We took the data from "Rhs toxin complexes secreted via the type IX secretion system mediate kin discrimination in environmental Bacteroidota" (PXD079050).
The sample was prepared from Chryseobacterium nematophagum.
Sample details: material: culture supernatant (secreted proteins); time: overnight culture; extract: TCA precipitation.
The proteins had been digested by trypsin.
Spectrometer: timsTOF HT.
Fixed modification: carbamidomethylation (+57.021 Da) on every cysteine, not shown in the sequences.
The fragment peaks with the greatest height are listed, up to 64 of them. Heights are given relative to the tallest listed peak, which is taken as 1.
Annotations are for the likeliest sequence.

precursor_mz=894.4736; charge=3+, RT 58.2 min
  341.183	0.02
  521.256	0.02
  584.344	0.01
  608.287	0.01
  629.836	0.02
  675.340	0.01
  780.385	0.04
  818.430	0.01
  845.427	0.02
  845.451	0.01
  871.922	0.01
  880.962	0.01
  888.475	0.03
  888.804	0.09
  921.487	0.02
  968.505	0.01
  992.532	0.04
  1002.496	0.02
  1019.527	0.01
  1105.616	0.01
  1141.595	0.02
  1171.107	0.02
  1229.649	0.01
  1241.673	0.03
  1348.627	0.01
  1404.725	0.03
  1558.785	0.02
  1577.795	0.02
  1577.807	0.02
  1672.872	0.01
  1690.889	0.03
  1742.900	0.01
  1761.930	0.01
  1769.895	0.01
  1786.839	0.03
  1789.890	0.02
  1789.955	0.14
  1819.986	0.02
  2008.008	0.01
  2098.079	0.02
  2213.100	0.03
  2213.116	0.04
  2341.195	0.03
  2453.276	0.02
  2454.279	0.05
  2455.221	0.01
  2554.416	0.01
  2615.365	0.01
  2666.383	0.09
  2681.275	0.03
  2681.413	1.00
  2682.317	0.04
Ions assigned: 521.256 y5, 608.287 y6, 921.487 y9, 992.532 y10, 1105.616 y11, 1819.986 y17, 2098.079 y19, 2213.100 y20, 2341.195 y21, 1171.107 y21 2+, 2454.279 y22, 584.344 b5, 845.451 b14 2+, 880.962 b15 2+, 845.427 y16-NH3 2+, 629.836 b11-H2O 2+, 1558.785 b13-H2O, 780.385 b13-NH3 2+, 1672.872 b14-NH3, 1742.900 b15-H2O, 888.475 precursor-H2O 3+, 888.804 precursor-NH3 3+, 2681.413 precursor
Top candidate: QVIKDYDITTVYHLASLLSGTSEK (90%)
Mods: none
Formula: C120H193N29O40
Calculated monoisotopic mass: 2680.3960 Da
Matched intensity: 67%
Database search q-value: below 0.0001
Precursor neutral mass: 2680.399 Da